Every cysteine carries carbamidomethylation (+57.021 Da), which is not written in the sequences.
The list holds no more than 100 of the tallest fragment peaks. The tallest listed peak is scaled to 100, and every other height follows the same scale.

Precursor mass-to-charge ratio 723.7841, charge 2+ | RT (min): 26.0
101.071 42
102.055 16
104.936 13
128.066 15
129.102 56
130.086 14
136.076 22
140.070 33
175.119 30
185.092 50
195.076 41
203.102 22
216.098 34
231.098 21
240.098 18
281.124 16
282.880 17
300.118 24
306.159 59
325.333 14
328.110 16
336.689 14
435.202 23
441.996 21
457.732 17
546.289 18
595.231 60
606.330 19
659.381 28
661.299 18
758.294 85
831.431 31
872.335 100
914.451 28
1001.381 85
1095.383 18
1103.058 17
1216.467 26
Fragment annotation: 101.071 [Q immonium] | 102.055 [a1] | 136.076 [Y immonium] | 175.119 [y1] | 203.102 [a2] | 216.098 [int SQ] | 231.098 [b2] | 300.118 [b3-H2O] | 306.159 [y2] | 435.202 [y3] | 595.231 [y4] | 758.294 [y5] | 872.335 [y6] | 1001.381 [y7] | 1216.467 [y9]
Peptide candidates:
* ETSQENYCEMR [0.99]
Mass error: -1.0 ppm
Explained intensity: 55%
Protein match: Ubiquitin C-terminal hydrolase L3 (LMO7, A0A671UZP1)
Residues: 710-720
Organism: Sparus aurata
Order not shown by the fragments: E1-T2, S3-Q4

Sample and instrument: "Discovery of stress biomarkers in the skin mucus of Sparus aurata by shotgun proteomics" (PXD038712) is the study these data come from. The sample is from Sparus aurata. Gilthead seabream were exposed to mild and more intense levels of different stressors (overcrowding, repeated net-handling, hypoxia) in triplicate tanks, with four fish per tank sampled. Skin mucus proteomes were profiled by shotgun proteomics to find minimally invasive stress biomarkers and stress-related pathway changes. The sample: material: skin mucus; treatment: hypoxia. Protease for the digest: trypsin. Instrument for these spectra: Q Exactive.